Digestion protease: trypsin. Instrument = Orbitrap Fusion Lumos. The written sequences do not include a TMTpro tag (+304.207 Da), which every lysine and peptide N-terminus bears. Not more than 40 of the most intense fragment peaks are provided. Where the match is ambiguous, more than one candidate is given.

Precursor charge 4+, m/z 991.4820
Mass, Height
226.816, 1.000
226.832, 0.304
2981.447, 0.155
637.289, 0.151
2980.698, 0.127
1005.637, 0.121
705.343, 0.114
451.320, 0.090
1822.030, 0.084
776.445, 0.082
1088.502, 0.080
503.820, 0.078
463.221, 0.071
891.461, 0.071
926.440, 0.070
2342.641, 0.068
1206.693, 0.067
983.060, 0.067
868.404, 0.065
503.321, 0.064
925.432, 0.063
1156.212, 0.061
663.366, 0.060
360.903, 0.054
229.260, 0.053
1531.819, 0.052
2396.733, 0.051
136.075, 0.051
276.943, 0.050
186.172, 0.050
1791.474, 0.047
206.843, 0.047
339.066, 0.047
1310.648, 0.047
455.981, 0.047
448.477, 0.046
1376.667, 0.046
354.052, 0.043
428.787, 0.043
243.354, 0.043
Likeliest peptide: GGDGNYGYNAATEEYGNM[Oxidation]IDM[Oxidation]GILDPTKVTR
Confidence: tentative, 60%
Alternative assignments: anything else, tentative, 40%
Measured neutral mass: 3961.899 Da
Explained peaks:
  136.08 immonium Y
  503.32 y6++
  503.82 y6++ iso1
  705.34 b5
  868.40 b6
  925.43 b7
  926.44 b7 iso1
  1005.64 y6
  1088.50 b8